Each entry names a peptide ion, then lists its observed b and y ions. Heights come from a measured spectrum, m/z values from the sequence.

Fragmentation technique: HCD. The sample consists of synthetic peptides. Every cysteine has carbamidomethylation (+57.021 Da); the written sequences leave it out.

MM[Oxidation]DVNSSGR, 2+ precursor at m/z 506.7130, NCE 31
175.12	10	y1
279.08	18	b2
319.17	6	y3
394.11	22	b3
406.20	10	y4
441.19	20	y8^2+
520.25	48	y5
619.32	25	y6
734.34	100	y7
881.38	18	y8

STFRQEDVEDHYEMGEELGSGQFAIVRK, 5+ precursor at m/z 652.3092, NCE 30
147.11	13	y1
189.09	6	b2
303.21	7	y2
402.28	15	y3
459.78	14	y8^2+
503.30	13	y9^2+
515.37	20	y4
531.81	100	y10^2+
586.40	27	y5
588.35	33	y11^2+
672.79	32	b11^2+
733.47	37	y6
754.33	7	b12^2+
818.85	52	b13^2+
884.37	22	b14^2+
912.88	27	b15^2+
977.40	43	b16^2+
1041.92	46	b17^2+
1062.61	8	y10
1207.52	6	b10

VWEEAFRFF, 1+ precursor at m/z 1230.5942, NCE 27
286.15	17	b2
415.20	15	b3
469.26	7	y3
544.24	17	b4
615.28	26	b5
687.36	72	y5
762.35	26	b6
816.40	80	y6
918.45	100	b7
1065.52	56	b8

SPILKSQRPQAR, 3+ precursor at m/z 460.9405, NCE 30
175.12	4	y1
185.09	18	b2
298.18	14	b3
378.22	3	y6^2+
411.26	6	b4
421.73	30	y7^2+
455.78	3	b8^2+
471.27	4	y4
485.78	54	y8^2+
539.36	1	b5
542.32	100	y9^2+
598.86	76	y10^2+
647.39	8	y11^2+

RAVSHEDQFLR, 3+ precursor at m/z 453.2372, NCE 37
175.12	50	y1
228.15	7	b2
276.16	25	b5^2+
288.20	15	y2
327.21	17	b3
340.68	12	b6^2+
398.19	29	b7^2+
414.25	100	b4
435.27	20	y3
462.22	15	b8^2+
472.73	4	y7^2+
516.25	3	y8^2+
535.75	1	b9^2+
551.30	25	b5
563.33	53	y4
601.30	1	y10^2+
678.36	49	y5
680.35	3	b6
795.37	6	b7
807.40	34	y6
923.43	1	b8
944.46	1	y7
1031.49	1	y8

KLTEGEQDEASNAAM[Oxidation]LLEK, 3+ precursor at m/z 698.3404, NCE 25
147.11	26	y1
276.16	27	y2
343.23	8	b3
389.24	9	y3
453.24	7	y8^2+
472.28	18	b4
496.76	13	y9^2+
502.32	10	y4
515.74	31	b9^2+
532.28	14	y10^2+
551.26	20	b10^2+
594.77	12	b11^2+
649.36	26	y5
651.79	11	b12^2+
658.34	10	b6
687.31	36	b13^2+
720.40	100	y6
786.40	13	b7
791.43	57	y7
901.43	42	b8
905.48	39	y8
973.95	7	b18^2+
992.51	52	y9
1030.47	26	b9
1063.55	20	y10
1101.51	30	b10
1188.54	9	b11

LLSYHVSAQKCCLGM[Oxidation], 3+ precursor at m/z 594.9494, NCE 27
166.05	25	y1
223.07	29	y2
227.18	26	b2
314.21	2	b3
336.16	4	y3
456.69	1	y7^2+
496.19	3	y4
614.33	4	b5
644.33	2	b11^2+
653.79	22	y11^2+
656.22	5	y5
713.40	5	b6
724.34	8	b12^2+
735.32	5	y12^2+
778.84	100	y13^2+
780.89	5	b13^2+
784.32	13	y6
800.43	4	b7
809.40	8	b14^2+
835.38	40	y14^2+
871.47	3	b8
912.37	7	y7
983.41	6	y8
999.53	7	b9
1070.44	20	y9
1127.62	1	b10
1169.51	7	y10

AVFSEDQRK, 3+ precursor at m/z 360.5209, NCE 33
147.11	10	y1
171.11	20	b2
216.14	3	y3^2+
273.65	6	y4^2+
303.21	7	y2
338.17	7	y5^2+
381.69	45	y6^2+
431.27	100	y3
455.22	13	y7^2+
546.30	36	y4
675.34	40	y5
762.37	79	y6
909.44	3	y7

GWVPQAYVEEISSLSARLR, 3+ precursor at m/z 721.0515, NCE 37
175.12	16	y1
244.11	56	b2
501.81	4	y9^2+
630.85	9	y11^2+
680.38	12	y12^2+
761.91	21	y13^2+
797.43	41	y14^2+
802.49	6	y7
861.46	22	y15^2+
889.52	4	y8
909.99	100	y16^2+
959.52	8	y17^2+
1131.65	5	y10

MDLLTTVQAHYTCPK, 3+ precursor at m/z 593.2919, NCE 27
147.11	6	y1
244.17	10	y2
247.07	39	b2
360.16	28	b3
404.20	4	y3
502.73	5	y8^2+
552.27	6	y9^2+
602.79	21	y10^2+
653.32	100	y11^2+
668.31	12	y5
709.86	54	y12^2+
766.40	40	y13^2+
805.37	13	y6
823.91	48	y14^2+
876.40	12	y7
1004.46	11	y8
1305.63	4	y11